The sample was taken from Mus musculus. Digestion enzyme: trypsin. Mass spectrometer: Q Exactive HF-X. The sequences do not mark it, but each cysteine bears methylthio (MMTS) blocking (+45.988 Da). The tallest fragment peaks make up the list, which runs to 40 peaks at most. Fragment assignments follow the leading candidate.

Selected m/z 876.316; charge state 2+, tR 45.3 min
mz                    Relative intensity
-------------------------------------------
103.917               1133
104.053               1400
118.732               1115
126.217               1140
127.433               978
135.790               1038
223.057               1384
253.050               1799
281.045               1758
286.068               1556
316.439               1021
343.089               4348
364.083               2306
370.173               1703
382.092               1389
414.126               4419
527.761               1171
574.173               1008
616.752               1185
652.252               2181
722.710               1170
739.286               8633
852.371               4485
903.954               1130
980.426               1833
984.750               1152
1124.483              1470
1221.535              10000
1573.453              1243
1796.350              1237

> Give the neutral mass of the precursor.
In daltons, 1750.617, from (m/z − 1.00728) × 2.

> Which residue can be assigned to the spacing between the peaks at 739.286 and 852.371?
gap=113.085; residue=leucine or isoleucine (L/I); residue mass=113.084

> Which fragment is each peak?
y6: 652.252
y7 +S: 739.286
y8 +I: 852.371
y9 +Q: 980.426
y11 +SG: 1124.483
y12 +P: 1221.535
b2 +MC: 281.045
b3 +T: 382.092
b3-18: 364.083
a2: 253.050
int(PSGQ): 370.173
imm. M: 104.053

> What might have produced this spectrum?
MCTCPSGQISPSCGSR
Estimated confidence: 0.99

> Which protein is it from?
Fibrillin-1 (Fbn1, Q61554), residues 99 to 114.

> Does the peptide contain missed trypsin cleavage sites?
Count: 0.

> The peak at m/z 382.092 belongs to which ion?
m/z: 382.092 | Ion: b3 | Description: the first 3 residues (MCT), charge 1+

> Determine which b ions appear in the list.
b2 and b3.